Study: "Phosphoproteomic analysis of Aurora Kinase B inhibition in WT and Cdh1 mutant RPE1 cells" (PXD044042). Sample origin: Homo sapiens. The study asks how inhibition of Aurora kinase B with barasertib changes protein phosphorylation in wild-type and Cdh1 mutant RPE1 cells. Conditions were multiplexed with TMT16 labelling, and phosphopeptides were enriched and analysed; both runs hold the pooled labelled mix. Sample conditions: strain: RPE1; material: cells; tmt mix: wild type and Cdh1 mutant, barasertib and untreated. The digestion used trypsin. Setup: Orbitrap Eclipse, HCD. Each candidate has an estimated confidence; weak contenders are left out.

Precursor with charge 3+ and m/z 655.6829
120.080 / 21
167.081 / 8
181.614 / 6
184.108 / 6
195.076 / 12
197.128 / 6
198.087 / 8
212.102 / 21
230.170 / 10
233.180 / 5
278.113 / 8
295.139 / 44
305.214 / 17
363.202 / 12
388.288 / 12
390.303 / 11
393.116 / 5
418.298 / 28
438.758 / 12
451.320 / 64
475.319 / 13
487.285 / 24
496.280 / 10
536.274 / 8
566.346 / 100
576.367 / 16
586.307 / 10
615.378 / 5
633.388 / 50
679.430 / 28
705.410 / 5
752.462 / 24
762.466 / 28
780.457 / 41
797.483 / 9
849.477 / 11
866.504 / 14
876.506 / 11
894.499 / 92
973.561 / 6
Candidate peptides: {"[TMTpro]-LGTGFNPNT[Phospho]LDK[TMTpro]": 0.99}
Modified residues: a TMTpro tag on the N-terminus, phosphorylation on T9 and a TMTpro tag on K12 | Mass error: +0.2 ppm | Explained intensity: 76% | Cleavages seen: 9 of 11 | Protein's organism: Homo sapiens | Measured neutral mass: 1964.027 Da | Order taken from the database: P7-T9
Fragment annotation: {"imm(F)": 120.080, "int(NP-28)": 184.108, "int(NP)": 212.102, "whole tag": 305.214, "a1": 390.303, "int(PNT[Phospho])": 393.116, "b1": 418.298, "y5-98^2": 438.758, "y1": 451.320, "b2": 475.319, "y6-98^2": 487.285, "y6^2": 536.274, "y2": 566.346, "b3": 576.367, "b4-18": 615.378, "b4": 633.388, "y3": 679.430, "a5": 752.462, "y4-98": 762.466, "b5": 780.457, "a6": 866.504, "b6": 894.499}